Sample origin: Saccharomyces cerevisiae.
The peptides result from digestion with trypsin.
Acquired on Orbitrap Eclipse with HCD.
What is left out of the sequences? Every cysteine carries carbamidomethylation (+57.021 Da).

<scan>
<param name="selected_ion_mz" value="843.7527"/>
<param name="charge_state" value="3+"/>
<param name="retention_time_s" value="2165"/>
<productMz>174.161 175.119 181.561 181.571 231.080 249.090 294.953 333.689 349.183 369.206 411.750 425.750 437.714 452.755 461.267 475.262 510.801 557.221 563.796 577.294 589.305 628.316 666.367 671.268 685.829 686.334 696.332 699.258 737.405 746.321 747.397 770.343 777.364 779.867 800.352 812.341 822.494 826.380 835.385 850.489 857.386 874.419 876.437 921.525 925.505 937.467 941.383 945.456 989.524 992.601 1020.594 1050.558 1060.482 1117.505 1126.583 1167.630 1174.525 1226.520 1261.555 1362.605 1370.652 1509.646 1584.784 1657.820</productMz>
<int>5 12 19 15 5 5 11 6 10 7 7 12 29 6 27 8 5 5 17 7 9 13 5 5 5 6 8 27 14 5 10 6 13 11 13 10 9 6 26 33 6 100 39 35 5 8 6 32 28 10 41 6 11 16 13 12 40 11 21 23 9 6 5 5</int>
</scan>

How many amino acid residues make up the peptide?
The peptide has 24 residues.

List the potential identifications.
1. NRPQK(ac)AIAVM(ox)TSGGDAPGMNSNVR, near certain

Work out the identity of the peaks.
175.119 is y1 +R | 475.262 is y4 +SNV | 589.305 is y5 +N | 777.364 is y7 +GM | 874.419 is y8 +P | 437.714 is y8 2+ | 945.456 is y9 +A | 1060.482 is y10 +D | 1117.505 is y11 +G | 1174.525 is y12 +G | 1261.555 is y13 +S | 1362.605 is y14 +T | 1509.646 is y15 +M(ox) | 666.367 is b5 | 333.689 is b5 2+ | 737.405 is b6 +A | 369.206 is b6 2+ | 850.489 is b7 +I | 425.750 is b7 2+ | 921.525 is b8 +A | 461.267 is b8 2+ | 1020.594 is b9 +V | 510.801 is b9 2+ | 1167.630 is b10 +M(ox) | 1584.784 is b15 | 857.386 is y8-NH3 | 746.321 is y15-H2O 2+ | 452.755 is b8-NH3 2+ | 822.494 is a7 | 992.601 is a9 | 231.080 is int M(ox)T-H2O | 249.090 is int M(ox)T

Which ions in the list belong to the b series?
b5, b6, b7, b8, b9, b10 and b15.

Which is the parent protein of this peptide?
ATP-dependent 6-phosphofructokinase subunit beta (PFK2, P16862), residues 193 to 216.

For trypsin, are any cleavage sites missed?
The peptide contains none.

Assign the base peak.
m/z 874.419 is labelled y8, which refers to the last 8 residues (PGMNSNVR), charge 1+.